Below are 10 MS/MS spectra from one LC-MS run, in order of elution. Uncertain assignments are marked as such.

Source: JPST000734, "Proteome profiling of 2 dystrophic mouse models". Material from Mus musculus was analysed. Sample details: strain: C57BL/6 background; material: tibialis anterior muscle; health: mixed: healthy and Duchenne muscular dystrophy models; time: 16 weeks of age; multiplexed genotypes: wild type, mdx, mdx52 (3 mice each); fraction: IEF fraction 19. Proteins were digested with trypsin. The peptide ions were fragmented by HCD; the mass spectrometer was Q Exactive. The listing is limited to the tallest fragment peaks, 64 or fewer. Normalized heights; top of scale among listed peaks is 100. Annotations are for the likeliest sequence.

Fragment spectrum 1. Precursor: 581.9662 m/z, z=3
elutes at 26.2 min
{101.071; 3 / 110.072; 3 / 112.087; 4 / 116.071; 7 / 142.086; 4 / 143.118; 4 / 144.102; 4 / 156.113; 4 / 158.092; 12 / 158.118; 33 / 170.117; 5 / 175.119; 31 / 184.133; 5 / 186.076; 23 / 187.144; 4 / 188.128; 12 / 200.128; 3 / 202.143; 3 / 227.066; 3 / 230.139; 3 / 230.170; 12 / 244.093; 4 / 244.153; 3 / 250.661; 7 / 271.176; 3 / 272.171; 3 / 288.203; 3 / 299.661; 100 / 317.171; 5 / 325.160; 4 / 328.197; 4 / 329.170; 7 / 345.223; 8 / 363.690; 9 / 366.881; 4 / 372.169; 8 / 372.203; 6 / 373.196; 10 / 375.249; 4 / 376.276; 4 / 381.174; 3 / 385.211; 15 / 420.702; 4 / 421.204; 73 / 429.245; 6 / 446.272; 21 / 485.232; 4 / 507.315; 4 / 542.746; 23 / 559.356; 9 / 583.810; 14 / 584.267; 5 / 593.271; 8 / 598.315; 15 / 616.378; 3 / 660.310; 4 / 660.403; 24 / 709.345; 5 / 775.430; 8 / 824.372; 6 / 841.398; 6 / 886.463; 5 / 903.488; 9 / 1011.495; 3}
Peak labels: -
Peptide: none found

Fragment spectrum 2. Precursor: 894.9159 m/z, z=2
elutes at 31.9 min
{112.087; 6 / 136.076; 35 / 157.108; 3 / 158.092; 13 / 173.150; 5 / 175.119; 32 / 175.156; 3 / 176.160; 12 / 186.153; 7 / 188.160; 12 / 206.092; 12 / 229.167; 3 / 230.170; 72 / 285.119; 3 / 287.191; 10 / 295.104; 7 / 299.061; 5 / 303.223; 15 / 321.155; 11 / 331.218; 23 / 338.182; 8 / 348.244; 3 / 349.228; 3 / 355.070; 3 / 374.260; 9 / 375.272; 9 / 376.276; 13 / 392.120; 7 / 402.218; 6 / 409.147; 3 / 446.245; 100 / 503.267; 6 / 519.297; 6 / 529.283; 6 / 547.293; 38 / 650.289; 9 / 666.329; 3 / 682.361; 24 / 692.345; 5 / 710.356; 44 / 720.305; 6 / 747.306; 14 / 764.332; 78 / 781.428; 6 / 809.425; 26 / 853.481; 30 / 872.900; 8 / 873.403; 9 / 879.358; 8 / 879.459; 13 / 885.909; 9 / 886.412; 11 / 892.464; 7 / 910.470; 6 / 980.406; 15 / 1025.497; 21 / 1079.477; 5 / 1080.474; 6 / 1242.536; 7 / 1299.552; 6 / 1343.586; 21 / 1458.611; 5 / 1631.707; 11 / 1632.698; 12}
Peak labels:
175.119	y1
338.182	y2
650.289	y6
764.332	y7
879.358	y8
980.406	y9
1079.477	y10
1242.536	y11
1343.586	y12
1458.611	y13
331.218	b1
446.245	b2
547.293	b3
710.356	b4
809.425	b5
910.470	b6
1025.497	b7
157.108	y1-18
158.092	y1-17
321.155	y2-17
747.306	y7-17
529.283	b3-18
692.345	b4-18
892.464	b6-18
303.223	a1
519.297	a3
682.361	a4
781.428	a5
885.909	precursor-18^2
112.087	immonium R-17
136.076	immonium Y
230.170	intact tag
886.412	precursor-18^2+i
1080.474	y10+i
Peptide: [TMT6plex]-TDTYVTDNGD[Dehydrated]GTYR
P(correct): 80%
Other possibilities: [TMT6plex]-TDTYVTDNGDGT[Dehydrated]YR (confidence 10%); other (confidence 10%)
Too few site-determining ions to place the modification firmly.

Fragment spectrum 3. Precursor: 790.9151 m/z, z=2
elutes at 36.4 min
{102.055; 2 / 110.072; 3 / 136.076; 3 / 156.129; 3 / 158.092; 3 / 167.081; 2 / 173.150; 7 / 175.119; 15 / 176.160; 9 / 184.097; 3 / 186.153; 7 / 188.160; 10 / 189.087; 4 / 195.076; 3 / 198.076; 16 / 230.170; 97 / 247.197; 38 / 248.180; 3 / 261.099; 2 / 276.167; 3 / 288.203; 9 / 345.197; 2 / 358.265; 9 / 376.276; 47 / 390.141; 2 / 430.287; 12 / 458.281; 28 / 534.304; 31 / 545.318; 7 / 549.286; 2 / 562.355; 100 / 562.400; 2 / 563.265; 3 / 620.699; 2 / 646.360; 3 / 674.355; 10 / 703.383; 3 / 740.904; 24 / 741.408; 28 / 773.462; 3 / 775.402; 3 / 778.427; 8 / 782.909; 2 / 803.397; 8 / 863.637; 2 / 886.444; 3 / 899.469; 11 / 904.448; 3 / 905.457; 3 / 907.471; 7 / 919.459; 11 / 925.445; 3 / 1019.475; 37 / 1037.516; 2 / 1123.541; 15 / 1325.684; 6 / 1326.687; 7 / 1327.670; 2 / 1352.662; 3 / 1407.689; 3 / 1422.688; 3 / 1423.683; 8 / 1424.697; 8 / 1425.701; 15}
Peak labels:
376.276	y1
562.355	y2
778.427	y4
907.471	y5
1123.541	y7
458.281	b1
545.318	b2
674.355	b3
803.397	b4
904.448	b5
1019.475	b6
358.265	y1-18
430.287	a1
646.360	a3
775.402	a4
102.055	immonium E
230.170	intact tag
Peptide: [TMT6plex]-K[Succinyl]SEETDWK[TMT6plex]
P(correct): 90%
Other possibilities: -

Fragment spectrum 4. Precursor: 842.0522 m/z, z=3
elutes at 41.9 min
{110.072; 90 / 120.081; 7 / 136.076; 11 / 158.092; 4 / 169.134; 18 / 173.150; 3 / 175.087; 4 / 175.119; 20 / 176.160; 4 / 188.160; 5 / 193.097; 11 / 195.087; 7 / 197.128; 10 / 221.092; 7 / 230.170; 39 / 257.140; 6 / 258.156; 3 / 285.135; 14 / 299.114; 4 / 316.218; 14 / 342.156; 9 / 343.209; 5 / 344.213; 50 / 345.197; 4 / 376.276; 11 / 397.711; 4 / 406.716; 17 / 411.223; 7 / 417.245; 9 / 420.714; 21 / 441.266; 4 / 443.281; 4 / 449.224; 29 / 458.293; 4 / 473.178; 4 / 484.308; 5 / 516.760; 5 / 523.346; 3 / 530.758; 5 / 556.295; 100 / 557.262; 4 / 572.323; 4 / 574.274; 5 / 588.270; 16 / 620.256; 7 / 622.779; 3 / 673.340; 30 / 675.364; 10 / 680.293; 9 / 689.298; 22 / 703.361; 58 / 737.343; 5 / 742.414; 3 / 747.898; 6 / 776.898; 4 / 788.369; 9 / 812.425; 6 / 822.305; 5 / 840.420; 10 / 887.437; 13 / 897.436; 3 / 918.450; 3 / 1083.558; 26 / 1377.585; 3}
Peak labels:
175.119	y1
737.343	y5
344.213	b1
441.266	b2
556.295	b3
703.361	b4
840.420	b5
420.714	b5^2
897.436	b6
449.224	b6^2
530.758	b7^2
588.270	b8^2
1377.585	b10
689.298	b10^2
158.092	y1-17
620.256	y4-18
622.779	b9-18^2
680.293	b10-18^2
316.218	a1
675.364	a4
812.425	a5
169.134	internal-PV-28
193.097	internal-GY-28
195.087	internal-HG
197.128	internal-PV
221.092	internal-GY
257.140	internal-FH-28
285.135	internal-FH
342.156	internal-FHG
411.223	internal-DPVV
473.178	internal-HGYD
110.072	immonium H
120.081	immonium F
136.076	immonium Y
230.170	intact tag
Peptide: [TMT6plex]-NPDFHGYDSDPVVDVW[Dioxidation]NMR
P(correct): 55%
Other possibilities: [TMT6plex]-NPDFHGYDSDPVVDVWNM[Dioxidation]R (confidence 30%); other (confidence 15%)
Too few site-determining ions to place the modification firmly.

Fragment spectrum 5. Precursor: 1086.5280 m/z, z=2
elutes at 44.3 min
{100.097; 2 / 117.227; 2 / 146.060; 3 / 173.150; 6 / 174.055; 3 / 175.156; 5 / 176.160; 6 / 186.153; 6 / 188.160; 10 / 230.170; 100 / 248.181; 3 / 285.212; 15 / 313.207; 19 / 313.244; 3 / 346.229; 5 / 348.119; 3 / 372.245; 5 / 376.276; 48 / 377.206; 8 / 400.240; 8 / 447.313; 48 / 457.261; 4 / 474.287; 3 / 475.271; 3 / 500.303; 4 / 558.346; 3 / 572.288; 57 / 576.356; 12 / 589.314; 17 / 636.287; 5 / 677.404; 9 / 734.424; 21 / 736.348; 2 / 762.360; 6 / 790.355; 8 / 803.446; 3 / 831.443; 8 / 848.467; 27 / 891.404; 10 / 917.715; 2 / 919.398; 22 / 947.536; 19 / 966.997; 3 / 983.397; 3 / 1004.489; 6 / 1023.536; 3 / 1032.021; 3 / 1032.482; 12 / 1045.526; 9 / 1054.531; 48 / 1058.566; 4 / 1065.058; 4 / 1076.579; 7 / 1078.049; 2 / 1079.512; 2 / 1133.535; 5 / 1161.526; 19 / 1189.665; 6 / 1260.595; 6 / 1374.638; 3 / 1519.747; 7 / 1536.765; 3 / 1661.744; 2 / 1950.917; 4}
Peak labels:
376.276	y1
447.313	y2
576.356	y3
677.404	y4
734.424	y5
848.467	y6
947.536	y7
1076.579	y8
1189.665	y9
1536.765	y11
377.206	b1
636.287	b4
983.397	b6
558.346	y3-18
831.443	y6-17
1058.566	y8-18
1519.747	y11-17
400.240	b2-64
457.261	b3-64
572.288	b4-64
790.355	b5-64
919.398	b6-64
1032.482	b7-64
1161.526	b8-64
1260.595	b9-64
1374.638	b10-64
1661.744	b13-64
1054.531	precursor-64^2
230.170	intact tag
Peptide: [TMT6plex]-M[Oxidation]SGDW[Dioxidation]ELEVNGTEAK[TMT6plex]
P(correct): 90%
Other possibilities: -

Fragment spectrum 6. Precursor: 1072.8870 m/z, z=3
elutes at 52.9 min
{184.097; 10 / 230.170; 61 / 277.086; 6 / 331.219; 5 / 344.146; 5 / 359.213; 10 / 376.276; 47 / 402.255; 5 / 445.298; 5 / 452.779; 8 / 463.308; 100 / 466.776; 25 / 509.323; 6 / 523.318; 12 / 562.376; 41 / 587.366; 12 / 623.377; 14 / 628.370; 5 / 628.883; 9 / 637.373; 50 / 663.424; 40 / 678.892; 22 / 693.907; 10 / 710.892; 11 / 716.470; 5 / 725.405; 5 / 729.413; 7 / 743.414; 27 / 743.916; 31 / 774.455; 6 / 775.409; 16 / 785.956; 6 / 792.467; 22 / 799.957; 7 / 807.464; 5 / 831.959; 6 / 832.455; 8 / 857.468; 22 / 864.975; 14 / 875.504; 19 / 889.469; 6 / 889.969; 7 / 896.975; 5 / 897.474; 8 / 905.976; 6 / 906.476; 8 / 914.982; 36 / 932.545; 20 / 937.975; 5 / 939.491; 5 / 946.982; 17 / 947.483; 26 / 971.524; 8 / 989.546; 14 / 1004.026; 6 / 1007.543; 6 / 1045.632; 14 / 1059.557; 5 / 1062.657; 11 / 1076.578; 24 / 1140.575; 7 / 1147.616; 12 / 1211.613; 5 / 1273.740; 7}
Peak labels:
376.276	y1
463.308	y2
359.213	b1
716.470	b2
402.255	b3^2
932.545	b4
466.776	b4^2
445.298	y2-18
331.219	a1
344.146	internal-IDD
230.170	intact tag
Peptide: [TMT6plex]-EK[TMT6plex]SEMK[Succinyl]MEIDDLASNMEVISK[TMT6plex] isolated at M+2
P(correct): 20%
Other possibilities: [TMT6plex]-EK[TMT6plex]SEMK[Succinyl]MEIDDLASN[Deamidated]MEVISK[TMT6plex] isolated at M+1 (confidence 15%); other (confidence 65%)
The 1 Da shift has two readings: isotope or deamidation.

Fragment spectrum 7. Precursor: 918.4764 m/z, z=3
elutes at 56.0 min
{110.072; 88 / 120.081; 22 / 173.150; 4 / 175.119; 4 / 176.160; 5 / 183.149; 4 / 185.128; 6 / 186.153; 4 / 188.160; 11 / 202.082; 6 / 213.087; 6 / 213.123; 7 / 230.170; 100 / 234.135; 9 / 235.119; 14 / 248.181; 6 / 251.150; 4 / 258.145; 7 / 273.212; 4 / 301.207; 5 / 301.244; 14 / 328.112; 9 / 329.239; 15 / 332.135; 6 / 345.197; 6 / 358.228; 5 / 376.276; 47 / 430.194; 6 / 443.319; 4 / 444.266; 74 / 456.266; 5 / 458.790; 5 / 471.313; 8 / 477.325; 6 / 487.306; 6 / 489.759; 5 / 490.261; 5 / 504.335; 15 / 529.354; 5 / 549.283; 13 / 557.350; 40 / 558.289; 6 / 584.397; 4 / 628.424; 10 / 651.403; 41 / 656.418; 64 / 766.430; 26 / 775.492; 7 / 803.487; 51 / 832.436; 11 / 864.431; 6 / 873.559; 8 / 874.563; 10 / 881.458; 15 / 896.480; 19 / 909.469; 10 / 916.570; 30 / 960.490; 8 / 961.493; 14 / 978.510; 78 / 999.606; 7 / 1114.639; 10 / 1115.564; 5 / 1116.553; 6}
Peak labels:
376.276	y1
504.335	y2
651.403	y3
766.430	y4
881.458	y5
978.510	y6
489.759	y6^2
1115.564	y7
558.289	y7^2
329.239	b1
444.266	b2
557.350	b3
656.418	b4
803.487	b5
916.570	b6
487.306	y2-17
864.431	y5-17
960.490	y6-18
549.283	y7-18^2
999.606	b7-64
1114.639	b8-64
301.244	a1
529.354	a3
628.424	a4
775.492	a5
896.480	precursor-64^3
202.082	internal-SN
213.087	internal-PD
235.119	internal-HP
251.150	internal-IH
328.112	internal-PDD
110.072	immonium H
120.081	immonium F
230.170	intact tag
490.261	y6^2+i
961.493	y6-18+i
Peptide: [TMT6plex]-VDLVFLM[Oxidation]DGSNSIHPDDFQK[TMT6plex] isolated at M+2
P(correct): 98%
Other possibilities: -

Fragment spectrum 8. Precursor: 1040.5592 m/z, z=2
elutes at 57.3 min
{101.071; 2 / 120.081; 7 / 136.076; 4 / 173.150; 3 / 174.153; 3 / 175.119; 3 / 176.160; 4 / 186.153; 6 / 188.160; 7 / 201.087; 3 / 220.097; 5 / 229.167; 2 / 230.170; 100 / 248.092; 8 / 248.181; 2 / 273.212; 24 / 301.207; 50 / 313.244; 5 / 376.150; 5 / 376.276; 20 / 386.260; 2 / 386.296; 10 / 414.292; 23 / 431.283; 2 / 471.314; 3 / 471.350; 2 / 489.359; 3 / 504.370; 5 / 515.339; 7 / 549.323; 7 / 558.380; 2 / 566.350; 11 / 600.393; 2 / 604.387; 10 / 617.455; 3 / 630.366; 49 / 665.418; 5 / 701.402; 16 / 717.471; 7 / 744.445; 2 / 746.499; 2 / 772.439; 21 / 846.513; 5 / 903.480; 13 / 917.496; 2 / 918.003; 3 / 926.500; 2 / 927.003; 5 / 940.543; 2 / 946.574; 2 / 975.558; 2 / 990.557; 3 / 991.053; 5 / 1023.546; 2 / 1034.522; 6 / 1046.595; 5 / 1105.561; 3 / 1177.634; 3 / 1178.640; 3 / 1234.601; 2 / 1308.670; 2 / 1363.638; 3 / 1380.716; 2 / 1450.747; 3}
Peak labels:
376.276	y1
604.387	y2
717.471	y3
846.513	y4
975.558	y5
1046.595	y6
1177.634	y7
1308.670	y8
1450.747	y10
301.207	b1
414.292	b2
515.339	b3
630.366	b4
701.402	b5
772.439	b6
903.480	b7
1034.522	b8
1105.561	b9
1234.601	b10
1363.638	b11
273.212	a1
386.296	a2
744.445	a6
201.087	internal-AE
230.170	intact tag
1178.640	y7+i
Peptide: [TMT6plex]-AITDAAMMAEELK[Succinyl]K[TMT6plex]
P(correct): 90%
Other possibilities: -

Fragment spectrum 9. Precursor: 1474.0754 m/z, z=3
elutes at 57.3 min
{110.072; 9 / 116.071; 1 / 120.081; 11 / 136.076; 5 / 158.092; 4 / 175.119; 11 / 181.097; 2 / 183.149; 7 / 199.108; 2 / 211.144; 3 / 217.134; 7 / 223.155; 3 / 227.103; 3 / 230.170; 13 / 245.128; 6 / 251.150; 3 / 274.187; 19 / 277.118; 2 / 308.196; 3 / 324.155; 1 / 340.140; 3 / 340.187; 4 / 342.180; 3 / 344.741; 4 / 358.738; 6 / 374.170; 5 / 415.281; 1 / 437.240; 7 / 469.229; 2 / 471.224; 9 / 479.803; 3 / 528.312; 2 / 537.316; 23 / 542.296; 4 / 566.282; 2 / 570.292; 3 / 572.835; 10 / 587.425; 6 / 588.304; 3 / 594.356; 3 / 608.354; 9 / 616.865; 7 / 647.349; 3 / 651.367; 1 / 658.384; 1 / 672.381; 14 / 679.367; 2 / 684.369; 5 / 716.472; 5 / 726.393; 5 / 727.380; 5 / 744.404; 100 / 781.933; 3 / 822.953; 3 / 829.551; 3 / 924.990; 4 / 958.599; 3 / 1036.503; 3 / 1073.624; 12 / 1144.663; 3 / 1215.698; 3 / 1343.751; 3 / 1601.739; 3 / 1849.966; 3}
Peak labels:
175.119	y1
274.187	y2
647.349	y5
744.404	y6
587.425	b1
716.472	b2
358.738	b2^2
829.551	b3
415.281	b3^2
958.599	b4
479.803	b4^2
1073.624	b5
537.316	b5^2
1144.663	b6
572.835	b6^2
1215.698	b7
608.354	b7^2
1343.751	b8
672.381	b8^2
924.990	b13^2
158.092	y1-17
726.393	y6-18
727.380	y6-17
528.312	b5-18^2
822.953	b11-18^2
183.149	internal-PL-28
199.108	internal-PE-28
211.144	internal-PL
217.134	internal-PF-28
223.155	internal-HI-28
227.103	internal-PE
245.128	internal-PF
251.150	internal-HI
277.118	internal-FE
308.196	internal-PPL
324.155	internal-PEP
340.187	internal-PLE
342.180	internal-PPF
374.170	internal-PFE
437.240	internal-EPPL
469.229	internal-PLEE
471.224	internal-PPFE
566.282	internal-PPLEE
570.292	internal-PPFEV
679.367	internal-PPLEEL
110.072	immonium H
120.081	immonium F
136.076	immonium Y
230.170	intact tag
Peptide: [TMT6plex]-K[TMT6plex]EIEDAAQFATADPEPPLEELGYHIYSSDPPFEVR isolated at M+1
P(correct): 90%
Other possibilities: -

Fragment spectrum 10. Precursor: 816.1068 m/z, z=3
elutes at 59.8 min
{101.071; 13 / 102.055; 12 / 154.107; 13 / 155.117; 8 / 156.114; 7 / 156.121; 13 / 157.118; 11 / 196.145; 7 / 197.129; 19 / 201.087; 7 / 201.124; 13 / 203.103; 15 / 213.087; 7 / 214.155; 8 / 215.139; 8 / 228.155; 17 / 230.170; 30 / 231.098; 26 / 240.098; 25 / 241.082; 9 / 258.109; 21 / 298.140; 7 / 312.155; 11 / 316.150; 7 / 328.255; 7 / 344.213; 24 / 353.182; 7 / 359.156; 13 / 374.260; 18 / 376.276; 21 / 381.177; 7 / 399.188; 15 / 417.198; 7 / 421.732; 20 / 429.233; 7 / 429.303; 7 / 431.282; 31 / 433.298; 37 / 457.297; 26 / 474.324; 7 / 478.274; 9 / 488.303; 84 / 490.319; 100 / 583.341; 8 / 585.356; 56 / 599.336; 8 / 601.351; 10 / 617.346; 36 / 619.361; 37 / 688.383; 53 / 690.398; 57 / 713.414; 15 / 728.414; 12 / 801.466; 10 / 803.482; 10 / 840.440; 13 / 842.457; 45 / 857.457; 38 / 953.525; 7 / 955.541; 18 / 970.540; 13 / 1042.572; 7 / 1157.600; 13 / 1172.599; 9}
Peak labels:
376.276	y1
433.298	y2
490.319	y3
690.398	y5
803.482	y6
344.213	b1
457.297	b2
585.356	b3
728.414	b4
857.457	b5
970.540	b6
1172.599	b8
1042.572	y8-18
429.303	a2
240.098	internal-GE[Methyl]G-18
258.109	internal-GE[Methyl]G
298.140	internal-ISD-18
316.150	internal-ISD
359.156	internal-TEQ
417.198	internal-SDLT
429.233	internal-ISDL
101.071	immonium Q
102.055	immonium E
230.170	intact tag
Peptide: [TMT6plex]-NLQE[Methyl]EISDLTEQLGE[Methyl]GGK[TMT6plex]
P(correct): 85%
Other possibilities: other (confidence 15%)